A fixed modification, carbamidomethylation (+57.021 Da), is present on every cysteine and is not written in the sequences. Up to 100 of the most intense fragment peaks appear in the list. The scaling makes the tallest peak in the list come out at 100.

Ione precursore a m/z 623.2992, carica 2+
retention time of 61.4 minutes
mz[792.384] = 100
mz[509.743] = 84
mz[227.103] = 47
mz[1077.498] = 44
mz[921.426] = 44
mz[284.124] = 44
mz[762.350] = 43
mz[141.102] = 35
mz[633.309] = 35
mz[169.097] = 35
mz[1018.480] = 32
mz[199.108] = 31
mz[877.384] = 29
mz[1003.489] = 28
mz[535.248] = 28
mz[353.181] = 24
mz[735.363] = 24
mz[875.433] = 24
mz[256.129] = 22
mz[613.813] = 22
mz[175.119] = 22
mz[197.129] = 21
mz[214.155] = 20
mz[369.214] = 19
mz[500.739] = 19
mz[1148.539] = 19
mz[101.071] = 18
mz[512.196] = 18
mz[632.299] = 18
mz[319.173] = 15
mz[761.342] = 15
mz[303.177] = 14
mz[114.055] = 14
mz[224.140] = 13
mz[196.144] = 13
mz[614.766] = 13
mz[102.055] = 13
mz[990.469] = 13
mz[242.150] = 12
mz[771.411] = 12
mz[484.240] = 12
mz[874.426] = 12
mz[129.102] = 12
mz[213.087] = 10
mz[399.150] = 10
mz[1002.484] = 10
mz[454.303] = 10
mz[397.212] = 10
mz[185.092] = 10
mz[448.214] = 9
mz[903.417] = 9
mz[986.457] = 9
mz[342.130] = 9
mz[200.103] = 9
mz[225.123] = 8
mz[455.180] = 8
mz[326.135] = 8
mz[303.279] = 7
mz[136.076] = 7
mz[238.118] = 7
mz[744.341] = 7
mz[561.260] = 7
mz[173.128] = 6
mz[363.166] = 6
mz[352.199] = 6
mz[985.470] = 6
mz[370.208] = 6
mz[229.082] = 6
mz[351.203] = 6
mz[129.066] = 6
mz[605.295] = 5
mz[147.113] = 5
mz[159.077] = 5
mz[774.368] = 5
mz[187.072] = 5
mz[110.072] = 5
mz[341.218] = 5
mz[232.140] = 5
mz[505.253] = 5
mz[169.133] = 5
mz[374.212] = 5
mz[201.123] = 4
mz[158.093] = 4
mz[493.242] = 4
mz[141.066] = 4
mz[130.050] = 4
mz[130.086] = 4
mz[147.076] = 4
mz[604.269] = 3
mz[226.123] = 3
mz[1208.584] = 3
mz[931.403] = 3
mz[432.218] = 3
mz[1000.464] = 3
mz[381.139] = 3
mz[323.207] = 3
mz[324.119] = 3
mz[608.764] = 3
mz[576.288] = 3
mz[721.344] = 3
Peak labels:
ion	m/z
y11	1077.498
y8	762.350
a2	141.102
y7	633.309
b2	169.097
y9	877.384
b3	256.129
y1	175.119
b4	369.214
y12	1148.539
y3	303.177
immonium E	102.055
y10	990.469
b5	484.240
AGA internal	200.103
b3-18	238.118
y8-18	744.341
b4-18	351.203
a4	341.218
y5	505.253
y4	374.212
y1-17	158.093
y6	576.288
Candidate: PASLDEGAMAGAR
Posterior probability: 99%
Mods: none
Theoretical neutral mass: 1244.5819 Da
Matched intensity: 28%
Cleavages seen: 11 of 12
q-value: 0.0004
Source protein: IQ motif and SEC7 domain-containing protein 2 (IQSEC2, Q5JU85)
Position in protein: 410-422
Organism: Homo sapiens
Precursor neutral mass: 1244.584 Da
Order not fixed by the main ion series: G11-A12

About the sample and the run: The sample comes from Homo sapiens. The sample: material: brain tissue; clinical group: idiopathic Parkinson's disease. The digest was prepared with trypsin. For these measurements the instrument was Q Exactive HF and fragmentation was done by HCD.